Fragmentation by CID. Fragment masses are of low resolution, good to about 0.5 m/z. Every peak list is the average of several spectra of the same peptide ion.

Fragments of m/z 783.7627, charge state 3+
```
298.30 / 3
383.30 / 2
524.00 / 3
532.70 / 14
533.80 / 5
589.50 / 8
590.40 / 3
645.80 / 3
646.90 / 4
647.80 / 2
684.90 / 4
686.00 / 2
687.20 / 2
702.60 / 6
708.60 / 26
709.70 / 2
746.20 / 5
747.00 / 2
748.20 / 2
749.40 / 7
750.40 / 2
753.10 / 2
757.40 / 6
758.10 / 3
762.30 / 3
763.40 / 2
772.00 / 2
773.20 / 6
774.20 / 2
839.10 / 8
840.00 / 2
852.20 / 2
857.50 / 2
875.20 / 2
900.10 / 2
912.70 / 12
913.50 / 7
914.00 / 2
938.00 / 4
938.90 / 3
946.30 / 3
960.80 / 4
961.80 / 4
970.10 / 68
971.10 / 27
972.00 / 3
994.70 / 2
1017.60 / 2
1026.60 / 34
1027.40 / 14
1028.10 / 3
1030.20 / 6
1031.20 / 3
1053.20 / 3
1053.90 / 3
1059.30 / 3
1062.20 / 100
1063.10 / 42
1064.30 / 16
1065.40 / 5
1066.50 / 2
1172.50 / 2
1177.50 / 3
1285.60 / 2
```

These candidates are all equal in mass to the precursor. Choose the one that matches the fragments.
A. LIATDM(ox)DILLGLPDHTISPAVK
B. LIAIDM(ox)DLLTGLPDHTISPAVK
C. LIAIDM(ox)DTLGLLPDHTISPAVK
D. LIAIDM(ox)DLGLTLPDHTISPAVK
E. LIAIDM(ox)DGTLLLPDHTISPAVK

E. Matching the b and y ions to the spectrum gives 10 for A, 13 for B, 15 for C, 13 for D and 18 for E.

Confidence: almost certain, 99%
Peak labels:
  1062.20 y20 2+
  970.10 y18 2+
  1026.60 y19 2+
  708.60 y20 3+
  532.70 y10 2+
  912.70 y17 2+
  589.50 y11 2+
  839.10 y16 2+
  749.40 b14 2+
  645.80 y12 2+
  298.30 b3
  1172.50 b11